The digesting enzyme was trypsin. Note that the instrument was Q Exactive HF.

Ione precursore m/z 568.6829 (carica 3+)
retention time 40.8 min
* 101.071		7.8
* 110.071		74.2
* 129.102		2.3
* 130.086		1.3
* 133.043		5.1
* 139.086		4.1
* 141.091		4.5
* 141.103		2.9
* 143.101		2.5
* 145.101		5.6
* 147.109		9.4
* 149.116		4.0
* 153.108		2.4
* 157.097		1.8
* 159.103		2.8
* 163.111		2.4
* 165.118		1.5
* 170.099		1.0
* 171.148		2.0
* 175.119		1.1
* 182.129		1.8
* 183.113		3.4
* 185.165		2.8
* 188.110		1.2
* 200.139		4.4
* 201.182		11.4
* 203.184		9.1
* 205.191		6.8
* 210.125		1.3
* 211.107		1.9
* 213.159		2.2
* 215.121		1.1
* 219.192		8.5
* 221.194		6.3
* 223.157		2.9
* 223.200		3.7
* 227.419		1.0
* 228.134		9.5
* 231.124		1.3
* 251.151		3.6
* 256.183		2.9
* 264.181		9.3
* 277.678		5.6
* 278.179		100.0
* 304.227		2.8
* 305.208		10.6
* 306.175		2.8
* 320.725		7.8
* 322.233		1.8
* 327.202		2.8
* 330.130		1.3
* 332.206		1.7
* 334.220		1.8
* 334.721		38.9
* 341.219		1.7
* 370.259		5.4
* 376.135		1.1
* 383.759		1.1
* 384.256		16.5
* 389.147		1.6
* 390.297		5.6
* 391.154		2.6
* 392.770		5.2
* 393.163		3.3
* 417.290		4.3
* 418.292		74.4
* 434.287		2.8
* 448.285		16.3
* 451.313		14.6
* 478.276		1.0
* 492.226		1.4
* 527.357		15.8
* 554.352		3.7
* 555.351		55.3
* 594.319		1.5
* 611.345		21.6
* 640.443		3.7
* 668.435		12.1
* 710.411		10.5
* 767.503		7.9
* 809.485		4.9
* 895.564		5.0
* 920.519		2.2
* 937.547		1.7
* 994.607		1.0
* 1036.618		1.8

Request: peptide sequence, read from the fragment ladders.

The neutral mass of the precursor (m/z 568.6829, 3+) is 1703.027 Da.

y ions in order from the C-terminus, measured from water plus a proton (19.018):
y1 451.313: +432.295 = K(+304.21)
y2 611.345: +160.032 = C(+57.02)
y3 710.411: +99.066 = V
y4 809.485: +99.074 = V
y5 937.547: +128.062 = Q
y6 1036.618: +99.071 = V
Step from the final y ion to the whole peptide (MH+): 667.42 = a gap of unknown composition

b fragments, read from the N-terminus, starting with one proton (1.007):
b1 418.292: +417.285 = L/I with the terminal +304.21
b2 555.351: +137.059 = H
b3 668.435: +113.084 = L/I
b4 767.503: +99.068 = V
b5 895.564: +128.061 = Q

For the matched peptide, (+304.21)-LHIVQVVC(+57.02)K(+304.21), the calculated mass is 1703.038 Da. These steps cannot tell L from I.

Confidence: 99%
Peak identities:
451.313  y1
611.345  y2
306.175  y2++
710.411  y3
809.485  y4
937.547  y5
1036.618  y6
418.292  b1
555.351  b2
278.179  b2++
668.435  b3
334.721  b3++
767.503  b4
384.256  b4++
895.564  b5
448.285  b5++
434.287  y1-NH3
594.319  y2-NH3
920.519  y5-NH3
390.297  a1
527.357  a2
640.443  a3
185.165  internal IV-CO
200.139  internal VQ-CO
213.159  internal IV
228.134  internal VQ
251.151  internal HI
327.202  internal VQV
341.219  internal IVQ
478.276  internal HIVQ
101.071  Imm-Q
110.071  Imm-H
133.043  Imm-C(cam)
305.208  intact tag